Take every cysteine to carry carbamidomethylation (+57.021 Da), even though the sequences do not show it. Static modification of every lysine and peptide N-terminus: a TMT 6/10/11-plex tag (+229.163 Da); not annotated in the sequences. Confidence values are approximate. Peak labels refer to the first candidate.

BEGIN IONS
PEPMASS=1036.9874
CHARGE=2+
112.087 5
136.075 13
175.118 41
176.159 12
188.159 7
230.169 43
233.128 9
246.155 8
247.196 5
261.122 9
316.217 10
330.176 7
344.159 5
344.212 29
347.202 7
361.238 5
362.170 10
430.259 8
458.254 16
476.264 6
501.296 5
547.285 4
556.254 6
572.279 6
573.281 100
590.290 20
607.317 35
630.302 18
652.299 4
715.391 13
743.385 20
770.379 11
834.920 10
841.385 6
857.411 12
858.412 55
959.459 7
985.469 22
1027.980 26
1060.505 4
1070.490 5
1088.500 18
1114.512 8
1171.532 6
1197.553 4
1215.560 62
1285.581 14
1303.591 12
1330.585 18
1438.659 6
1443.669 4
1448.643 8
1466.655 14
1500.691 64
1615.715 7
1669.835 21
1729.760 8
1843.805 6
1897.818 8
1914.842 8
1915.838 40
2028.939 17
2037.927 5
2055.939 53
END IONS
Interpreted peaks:
b3 573.281
y13 1500.691
y10 1215.560
b6 858.412
tag ion 230.169
y1 175.118
y5 607.317
b1 344.212
p-H2O++ 1027.980
y8 985.469
y5-NH3 590.290
b5 743.385
y11 1330.585
b8 1088.500
b4 630.302
b2 458.254
b10-H2O 1285.581
b11 1466.655
Y immonium 136.075
a5 715.391
y7 857.411
b10 1303.591
y6 770.379
internal PYT 362.170
a1 316.217
internal YP 261.122
internal YP-CO 233.128
b11-H2O 1448.643
y2 246.155
y15 1729.760
y9 1114.512
a2 430.259
b7 959.459
y14 1615.715
y3 347.202
y3-NH3 330.176
a11 1438.659
b6-NH3 841.385
b3-NH3 556.254
b8-H2O 1070.490
internal PYT-H2O 344.159
R-NH3 immonium 112.087
y10-H2O 1197.553
a8 1060.505
y12 1443.669
Candidate: NNDGIDTEQSYPYTAR
Posterior probability: 99%
Also possible: none close
Elemental formula: C85[13C]4H134N23[15N]O33
Intensity explained: 78%
Cleavages seen: 14 of 15
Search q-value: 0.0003
Residues the ladder does not order: P12-Y13

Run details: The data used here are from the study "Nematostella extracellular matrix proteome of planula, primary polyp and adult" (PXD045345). organism=Nematostella vectensis. Recorded for this sample: material: decellularized mesoglea (extracellular matrix). Peptides were produced with trypsin as the protease. Spectra from Q Exactive.